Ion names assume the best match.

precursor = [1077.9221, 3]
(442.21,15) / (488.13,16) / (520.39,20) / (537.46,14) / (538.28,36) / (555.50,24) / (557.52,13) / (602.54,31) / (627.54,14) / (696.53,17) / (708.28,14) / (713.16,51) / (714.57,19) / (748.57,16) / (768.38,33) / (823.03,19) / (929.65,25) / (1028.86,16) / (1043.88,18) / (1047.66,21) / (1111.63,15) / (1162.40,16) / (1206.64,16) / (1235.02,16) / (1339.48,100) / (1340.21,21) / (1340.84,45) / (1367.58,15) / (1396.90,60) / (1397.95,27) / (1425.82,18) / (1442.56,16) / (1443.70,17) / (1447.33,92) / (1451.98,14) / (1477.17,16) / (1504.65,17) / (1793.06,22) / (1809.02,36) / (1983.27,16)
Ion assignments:
m/z 488.13: y_4
m/z 602.54: y_5
m/z 929.65: y_8
m/z 713.16: y_13²⁺
m/z 1111.63: y_20²⁺
m/z 1162.40: y_21²⁺
m/z 1339.48: y_25²⁺
m/z 555.50: b_5
m/z 537.46: b_5-H2O
m/z 748.57: b_7-NH3
Assignment: LLLTNPLGSTELELNAQPGNVQLVDNKGQR, about even
Precursor neutral mass: 3230.744 Da

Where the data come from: The sample was sourced from Escherichia coli. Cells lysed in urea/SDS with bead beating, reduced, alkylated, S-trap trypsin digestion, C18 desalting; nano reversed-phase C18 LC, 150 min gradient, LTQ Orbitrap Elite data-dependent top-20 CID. The digesting enzyme was trypsin. Fragmentation by CID; spectra measured on LTQ Orbitrap Elite. The fragment scans are low resolution (about ±0.5 m/z).